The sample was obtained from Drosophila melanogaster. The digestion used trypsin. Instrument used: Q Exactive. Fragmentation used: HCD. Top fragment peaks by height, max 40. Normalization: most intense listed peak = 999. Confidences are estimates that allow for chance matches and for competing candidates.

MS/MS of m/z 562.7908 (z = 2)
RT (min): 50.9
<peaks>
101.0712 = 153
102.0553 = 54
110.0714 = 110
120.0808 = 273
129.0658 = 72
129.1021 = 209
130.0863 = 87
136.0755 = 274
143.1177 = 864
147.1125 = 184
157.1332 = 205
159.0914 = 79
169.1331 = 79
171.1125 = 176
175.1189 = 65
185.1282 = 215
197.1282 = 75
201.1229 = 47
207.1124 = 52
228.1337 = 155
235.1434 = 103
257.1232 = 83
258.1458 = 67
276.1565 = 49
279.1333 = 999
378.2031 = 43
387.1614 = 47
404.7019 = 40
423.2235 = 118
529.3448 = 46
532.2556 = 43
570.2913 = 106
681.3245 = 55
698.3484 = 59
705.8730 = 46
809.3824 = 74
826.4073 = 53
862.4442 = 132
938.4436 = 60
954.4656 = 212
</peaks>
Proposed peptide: VYSMDLVAAR 90%
Monoisotopic mass: 1123.5696 Da; Mass error: -2.3 ppm; Intensity explained: 11%; Bond coverage: 3 of 9; Protein: Ribosomal RNA-processing protein 8 (CG7137, Q7K2B0); Protein positions: 234-243; Neutral mass: 1123.567 Da
Marked peaks:
<peaks>
101.0712 = 153 = unassigned
102.0553 = 54 = unassigned
110.0714 = 110 = unassigned
120.0808 = 273 = unassigned
129.0658 = 72 = unassigned
129.1021 = 209 = unassigned
130.0863 = 87 = unassigned
136.0755 = 274 = imm Y
143.1177 = 864 = unassigned
147.1125 = 184 = unassigned
157.1332 = 205 = unassigned
159.0914 = 79 = unassigned
169.1331 = 79 = unassigned
171.1125 = 176 = unassigned
175.1189 = 65 = y1
185.1282 = 215 = unassigned
197.1282 = 75 = unassigned
201.1229 = 47 = unassigned
207.1124 = 52 = unassigned
228.1337 = 155 = unassigned
235.1434 = 103 = a2
257.1232 = 83 = unassigned
258.1458 = 67 = unassigned
276.1565 = 49 = unassigned
279.1333 = 999 = unassigned
378.2031 = 43 = unassigned
387.1614 = 47 = unassigned
404.7019 = 40 = unassigned
423.2235 = 118 = unassigned
529.3448 = 46 = y5
532.2556 = 43 = unassigned
570.2913 = 106 = unassigned
681.3245 = 55 = unassigned
698.3484 = 59 = unassigned
705.8730 = 46 = unassigned
809.3824 = 74 = unassigned
826.4073 = 53 = unassigned
862.4442 = 132 = y8
938.4436 = 60 = unassigned
954.4656 = 212 = unassigned
</peaks>